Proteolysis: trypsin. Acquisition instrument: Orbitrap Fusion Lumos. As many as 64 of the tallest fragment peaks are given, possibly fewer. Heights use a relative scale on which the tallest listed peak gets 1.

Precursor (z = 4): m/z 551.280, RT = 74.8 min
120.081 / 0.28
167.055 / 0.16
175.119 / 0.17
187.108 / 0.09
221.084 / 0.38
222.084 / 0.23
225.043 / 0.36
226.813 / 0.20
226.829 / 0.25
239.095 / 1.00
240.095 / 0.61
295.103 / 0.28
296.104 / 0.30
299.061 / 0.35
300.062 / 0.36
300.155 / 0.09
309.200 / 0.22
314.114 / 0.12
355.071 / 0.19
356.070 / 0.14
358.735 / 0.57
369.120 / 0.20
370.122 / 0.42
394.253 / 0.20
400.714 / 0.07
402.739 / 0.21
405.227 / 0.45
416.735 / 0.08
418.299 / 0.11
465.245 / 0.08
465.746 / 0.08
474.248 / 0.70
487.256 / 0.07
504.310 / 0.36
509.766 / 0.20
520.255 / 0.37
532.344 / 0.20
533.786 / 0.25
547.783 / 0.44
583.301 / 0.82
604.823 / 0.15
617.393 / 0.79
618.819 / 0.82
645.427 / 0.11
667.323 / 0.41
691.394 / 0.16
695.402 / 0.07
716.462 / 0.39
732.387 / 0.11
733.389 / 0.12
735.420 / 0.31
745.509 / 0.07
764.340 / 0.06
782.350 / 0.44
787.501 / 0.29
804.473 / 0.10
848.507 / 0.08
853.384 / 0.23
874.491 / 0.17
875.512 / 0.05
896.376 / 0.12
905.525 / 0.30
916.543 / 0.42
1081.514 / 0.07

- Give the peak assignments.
  * 175.119 = y1
* 405.227 = y3
* 520.255 = y4
* 667.323 = y5
* 782.350 = y6
* 853.384 = y7
* 695.402 = b3
* 416.735 = b4++
* 474.248 = b5++
* 547.783 = b6++
* 583.301 = b7++
* 618.819 = b8++
* 764.340 = y6-H2O
* 465.245 = b5-H2O++
* 300.155 = int IAD
* 120.081 = Imm-F
* 465.746 = b5-H2O++ 13C

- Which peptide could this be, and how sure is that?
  {"FK(+304.21)DHDFAAIADFDMVR": "99%"}

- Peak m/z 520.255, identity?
  m/z 520.255 represents y4, namely the last 4 residues (DMVR), charge 1+.

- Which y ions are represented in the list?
  y1, y3, y4, y5, y6 and y7.

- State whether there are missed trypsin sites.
  The chain stayed uncut after K2, which makes 1.